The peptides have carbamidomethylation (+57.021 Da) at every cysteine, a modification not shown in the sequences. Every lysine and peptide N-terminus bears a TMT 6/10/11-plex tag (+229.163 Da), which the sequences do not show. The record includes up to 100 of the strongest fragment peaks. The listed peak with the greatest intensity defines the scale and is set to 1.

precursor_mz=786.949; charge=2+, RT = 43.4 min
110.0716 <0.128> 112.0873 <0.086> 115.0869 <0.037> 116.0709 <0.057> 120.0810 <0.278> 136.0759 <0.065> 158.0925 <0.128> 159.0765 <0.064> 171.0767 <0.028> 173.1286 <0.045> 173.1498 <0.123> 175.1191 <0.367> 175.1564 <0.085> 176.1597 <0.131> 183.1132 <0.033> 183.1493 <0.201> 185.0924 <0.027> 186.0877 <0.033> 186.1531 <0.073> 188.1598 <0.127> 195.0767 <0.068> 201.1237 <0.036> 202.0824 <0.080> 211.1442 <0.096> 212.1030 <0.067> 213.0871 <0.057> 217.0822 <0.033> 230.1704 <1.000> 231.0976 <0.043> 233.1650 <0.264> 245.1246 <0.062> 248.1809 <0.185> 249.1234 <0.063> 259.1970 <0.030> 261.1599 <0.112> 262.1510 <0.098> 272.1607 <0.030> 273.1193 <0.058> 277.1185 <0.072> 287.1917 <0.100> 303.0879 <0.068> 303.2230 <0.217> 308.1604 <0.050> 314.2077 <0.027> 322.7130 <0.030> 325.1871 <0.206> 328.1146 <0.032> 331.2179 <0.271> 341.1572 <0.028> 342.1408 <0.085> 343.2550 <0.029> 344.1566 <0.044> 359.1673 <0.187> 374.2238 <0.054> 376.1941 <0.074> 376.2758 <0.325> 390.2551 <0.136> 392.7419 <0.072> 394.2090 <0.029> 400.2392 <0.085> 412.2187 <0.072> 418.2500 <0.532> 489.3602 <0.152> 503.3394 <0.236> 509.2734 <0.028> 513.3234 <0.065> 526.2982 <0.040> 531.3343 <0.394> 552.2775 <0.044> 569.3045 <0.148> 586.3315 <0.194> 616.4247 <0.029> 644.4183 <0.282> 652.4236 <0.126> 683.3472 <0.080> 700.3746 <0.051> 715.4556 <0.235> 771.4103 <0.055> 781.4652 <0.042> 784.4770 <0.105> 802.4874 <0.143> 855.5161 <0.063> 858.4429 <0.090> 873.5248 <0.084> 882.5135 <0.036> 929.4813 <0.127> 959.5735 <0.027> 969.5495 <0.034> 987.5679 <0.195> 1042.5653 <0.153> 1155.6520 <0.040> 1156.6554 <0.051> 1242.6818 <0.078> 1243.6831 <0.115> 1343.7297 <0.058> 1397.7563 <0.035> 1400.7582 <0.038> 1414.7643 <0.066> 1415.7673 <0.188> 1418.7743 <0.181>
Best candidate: TSILASANPINSR
How sure: 0.99
Mods: only the fixed ones; Elemental formula: C64[13C]4H118N19[15N]O22; Monoisotopic mass: 1571.8834 Da; Matched intensity: 65%; Bonds covered: 11 of 12; From protein: DNA helicase (mcm4, Q9GR06); Protein positions: 667-679; Organism: Plasmodium falciparum; Neutral mass: 1571.883 Da
Fragment assignments: 175.1191 (y1 +R), 262.1510 (y2 +S), 376.1941 (y3 +N), 586.3315 (y5 +PI), 700.3746 (y6 +N), 771.4103 (y7 +A), 858.4429 (y8 +S), 929.4813 (y9 +A), 1042.5653 (y10 +L), 1155.6520 (y11 +I), 1242.6818 (y12 +S), 331.2179 (b1 +T), 418.2500 (b2 +S), 531.3343 (b3 +I), 644.4183 (b4 +L), 715.4556 (b5 +A), 802.4874 (b6 +S), 873.5248 (b7 +A), 987.5679 (b8 +N), 158.0925 (y1-17), 245.1246 (y2-17), 359.1673 (y3-17), 569.3045 (y5-17), 683.3472 (y6-17), 400.2392 (b2-18), 513.3234 (b3-18), 784.4770 (b6-18), 855.5161 (b7-18), 969.5495 (b8-18), 303.2230 (a1), 390.2551 (a2), 503.3394 (a3), 616.4247 (a4), 959.5735 (a8), 159.0765 (internal-AS), 173.1286 (internal-SI-28), 183.1132 (internal-SI-18), 183.1493 (internal-PI-28), 186.0877 (internal-AN), 201.1237 (internal-SI), 202.0824 (internal-NS), 211.1442 (internal-PI), 212.1030 (internal-NP), 272.1607 (internal-LAS), 273.1193 (internal-SAN), 314.2077 (internal-SIL), 325.1871 (internal-NPI), 344.1566 (internal-ASAN), 412.2187 (internal-PINS), 112.0873 (immonium R-17), 230.1704 (whole tag), 1156.6554 (y11+i), 1243.6831 (y12+i)

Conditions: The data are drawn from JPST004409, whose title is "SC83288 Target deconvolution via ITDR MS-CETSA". Sample: Plasmodium falciparum. The sample: run type: fraction series; material: live cells; treatment: SC83288 dose series and vehicle (DMSO); thermal challenge temperature: 37 °C; TMT channels: 10-point SC83288 concentration range and DMSO; fraction: 8. The digesting enzyme was trypsin. Fragmentation: HCD; instrument: Q Exactive.